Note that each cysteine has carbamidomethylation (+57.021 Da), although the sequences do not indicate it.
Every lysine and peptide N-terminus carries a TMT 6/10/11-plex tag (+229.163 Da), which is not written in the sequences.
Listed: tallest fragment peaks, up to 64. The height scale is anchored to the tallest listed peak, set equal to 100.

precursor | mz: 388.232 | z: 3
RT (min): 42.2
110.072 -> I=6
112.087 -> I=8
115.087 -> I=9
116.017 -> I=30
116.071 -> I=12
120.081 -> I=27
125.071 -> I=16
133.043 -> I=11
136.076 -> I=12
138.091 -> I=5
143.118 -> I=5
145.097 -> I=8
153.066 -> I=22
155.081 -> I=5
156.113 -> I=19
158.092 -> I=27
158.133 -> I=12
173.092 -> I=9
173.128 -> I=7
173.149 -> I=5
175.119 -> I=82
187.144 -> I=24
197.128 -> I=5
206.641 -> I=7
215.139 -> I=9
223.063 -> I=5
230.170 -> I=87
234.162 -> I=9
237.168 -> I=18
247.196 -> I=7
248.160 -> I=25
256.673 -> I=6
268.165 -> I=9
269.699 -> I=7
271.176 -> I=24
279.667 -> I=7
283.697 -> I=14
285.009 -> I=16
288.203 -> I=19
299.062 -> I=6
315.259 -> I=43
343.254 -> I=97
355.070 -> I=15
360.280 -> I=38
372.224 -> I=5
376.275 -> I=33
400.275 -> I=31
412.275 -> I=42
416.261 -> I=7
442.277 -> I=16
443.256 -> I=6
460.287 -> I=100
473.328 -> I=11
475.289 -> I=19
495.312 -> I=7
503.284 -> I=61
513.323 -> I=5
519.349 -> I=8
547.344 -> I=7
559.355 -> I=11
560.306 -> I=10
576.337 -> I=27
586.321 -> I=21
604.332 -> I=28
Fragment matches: 112.087 -> imm(R-NH3), 133.043 -> imm(C(cam)), 145.097 -> int AT-CO, 155.081 -> int AT-H2O, 158.092 -> y1-NH3, 173.092 -> int AT, 175.119 -> y1, 187.144 -> int TL-CO, 197.128 -> int TL-H2O, 215.139 -> int TL, 230.170 -> cleaved tag, 271.176 -> y2-NH3, 288.203 -> y2, 315.259 -> a1, 343.254 -> b1, 372.224 -> y3-NH3, 442.277 -> y4-H2O, 443.256 -> y4-NH3, 460.287 -> y4, 475.289 -> a2, 503.284 -> b2, 559.355 -> y5, 576.337 -> a3, 586.321 -> b3-H2O, 604.332 -> b3
Ranked matches:
* LCTVATLR [high]
Chemical formula: C47[13C]4H92N13[15N]O14S
Monoisotopic mass: 1161.6743 Da
Matched intensity: 58%
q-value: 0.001
Protein match: Albumin (ALB, P02768)
Taxon: Homo sapiens
Neutral mass: 1161.674 Da

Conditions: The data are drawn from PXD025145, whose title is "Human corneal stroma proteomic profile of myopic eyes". The sample analysed here came from Homo sapiens. Sample conditions: run type: fraction series; material: corneal stroma tissue (surgical lenticule); clinical group: myopia; tmt channels: low myopia (3 pools) and high myopia (3 pools); fraction: fraction 14. Proteins were proteolysed with trypsin. Peptides were fragmented with HCD and the spectra were recorded on Q Exactive.